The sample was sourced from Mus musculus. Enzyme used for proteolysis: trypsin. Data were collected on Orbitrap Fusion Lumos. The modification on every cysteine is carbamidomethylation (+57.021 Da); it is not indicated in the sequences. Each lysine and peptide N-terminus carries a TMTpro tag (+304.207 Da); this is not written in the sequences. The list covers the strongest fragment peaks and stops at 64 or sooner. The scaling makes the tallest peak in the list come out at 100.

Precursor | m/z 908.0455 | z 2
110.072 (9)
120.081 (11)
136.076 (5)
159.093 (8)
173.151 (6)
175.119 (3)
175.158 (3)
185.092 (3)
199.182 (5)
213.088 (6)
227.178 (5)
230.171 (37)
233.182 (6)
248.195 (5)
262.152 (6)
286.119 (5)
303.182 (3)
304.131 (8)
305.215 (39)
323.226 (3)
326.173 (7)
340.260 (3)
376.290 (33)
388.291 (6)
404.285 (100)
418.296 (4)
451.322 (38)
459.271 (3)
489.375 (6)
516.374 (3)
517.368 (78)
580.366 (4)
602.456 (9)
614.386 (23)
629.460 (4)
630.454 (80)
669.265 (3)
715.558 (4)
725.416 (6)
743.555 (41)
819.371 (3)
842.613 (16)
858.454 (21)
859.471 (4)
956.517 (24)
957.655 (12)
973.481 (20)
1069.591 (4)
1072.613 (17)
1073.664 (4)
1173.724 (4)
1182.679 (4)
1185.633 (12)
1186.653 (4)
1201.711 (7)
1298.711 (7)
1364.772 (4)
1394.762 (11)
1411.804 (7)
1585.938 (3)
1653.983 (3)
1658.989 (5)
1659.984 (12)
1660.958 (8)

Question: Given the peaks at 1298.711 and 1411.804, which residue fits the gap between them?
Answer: Observed 113.093, residue mass 113.084, matched to leucine or isoleucine (L/I).

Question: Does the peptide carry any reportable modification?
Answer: No.

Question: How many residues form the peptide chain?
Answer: Its length is 10 residues.

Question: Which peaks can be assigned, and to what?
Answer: y1 (451.32); y2 (614.39); y4 (858.45); y5 (973.48); y7 (1185.63); y8 (1298.71); y9 (1411.80); b1 (404.29); b2 (517.37); b3 (630.45); b5 (842.61); b8 (1201.71); b9 (1364.77); y3-H2O (725.42); y9-NH3 (1394.76); a1 (376.29); a2 (489.38); a3 (602.46); internal LL-CO (199.18); internal LL (227.18); internal LLL (340.26); imm Y (136.08); whole tag (305.22)

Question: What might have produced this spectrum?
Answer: {"VLLLVDDEYK": 0.99}

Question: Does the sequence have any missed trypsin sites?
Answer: No, none.